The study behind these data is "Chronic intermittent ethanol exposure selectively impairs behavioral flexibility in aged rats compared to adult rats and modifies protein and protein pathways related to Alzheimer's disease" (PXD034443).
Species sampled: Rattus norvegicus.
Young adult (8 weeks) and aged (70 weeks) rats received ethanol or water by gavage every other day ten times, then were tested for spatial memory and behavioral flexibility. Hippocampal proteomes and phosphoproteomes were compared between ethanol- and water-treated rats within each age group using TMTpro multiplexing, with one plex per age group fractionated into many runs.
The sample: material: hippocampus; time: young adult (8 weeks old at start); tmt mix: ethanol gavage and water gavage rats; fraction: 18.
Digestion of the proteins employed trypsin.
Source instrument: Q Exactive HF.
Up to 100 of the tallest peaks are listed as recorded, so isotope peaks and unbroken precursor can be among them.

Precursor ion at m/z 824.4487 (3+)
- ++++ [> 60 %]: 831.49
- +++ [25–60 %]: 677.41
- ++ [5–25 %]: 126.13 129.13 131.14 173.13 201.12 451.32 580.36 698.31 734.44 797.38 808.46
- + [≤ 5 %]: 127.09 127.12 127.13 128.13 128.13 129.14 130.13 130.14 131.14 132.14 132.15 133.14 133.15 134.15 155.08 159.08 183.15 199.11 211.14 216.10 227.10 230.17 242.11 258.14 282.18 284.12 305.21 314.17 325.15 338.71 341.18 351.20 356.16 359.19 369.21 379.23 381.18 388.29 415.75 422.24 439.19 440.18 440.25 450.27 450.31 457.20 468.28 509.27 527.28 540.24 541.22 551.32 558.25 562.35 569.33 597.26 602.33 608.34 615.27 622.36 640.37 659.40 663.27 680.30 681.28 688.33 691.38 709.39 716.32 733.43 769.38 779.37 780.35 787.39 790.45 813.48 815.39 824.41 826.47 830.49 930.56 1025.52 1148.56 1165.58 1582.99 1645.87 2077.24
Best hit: TVGTPIASVPGSTNTGTVPGPEK[+304.2071] (confidence 99%)
Mods: a TMTpro tag on K23
Theoretical neutral mass: 2470.3240 Da
Precursor mass error: +0.1 ppm
Backbone bonds with an ion: 12 of 22
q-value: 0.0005
From protein: 26S proteasome non-ATPase regulatory subunit 1 (Psmd1, O88761)
Protein's organism: Rattus norvegicus
Residues the ladder does not order: T1-V2, P5-I6, S8-V9, P10-T17
Assignments: 126.13 [reporter], 127.09 [internal PG-CO], 127.12 [reporter], 127.13 [reporter], 128.13 [reporter], 128.13 [reporter], 129.13 [reporter], 129.14 [reporter], 130.13 [reporter], 130.14 [reporter], 131.14 [reporter], 131.14 [reporter], 132.14 [reporter], 132.15 [reporter], 133.14 [reporter], 133.15 [reporter], 134.15 [reporter], 155.08 [internal PG], 159.08 [internal GT], 173.13 [a2], 183.15 [internal PI-CO], 199.11 [internal TP], 201.12 [b2], 211.14 [internal PI], 216.10 [internal TN], 227.10 [internal PE], 242.11 [internal PGS], 258.14 [b3], 282.18 [internal PIA], 284.12 [internal GPE], 305.21 [tag ion], 341.18 [b4-H2O], 351.20 [internal VPGP], 359.19 [b4], 369.21 [internal GTPI], 381.18 [internal PGPE], 451.32 [y1], 457.20 [internal PGSTN], 468.28 [internal PIASV], 551.32 [b6-H2O], 558.25 [internal PGSTNT], 562.35 [y2-H2O], 569.33 [b6], 580.36 [y2], 622.36 [b7-H2O], 640.37 [b7], 659.40 [y3-H2O], 677.41 [y3], 709.39 [b8-H2O], 734.44 [y4], 808.46 [b9-H2O], 813.48 [y5-H2O], 826.47 [b9], 831.49 [y5], 930.56 [y6], 1645.87 [y14]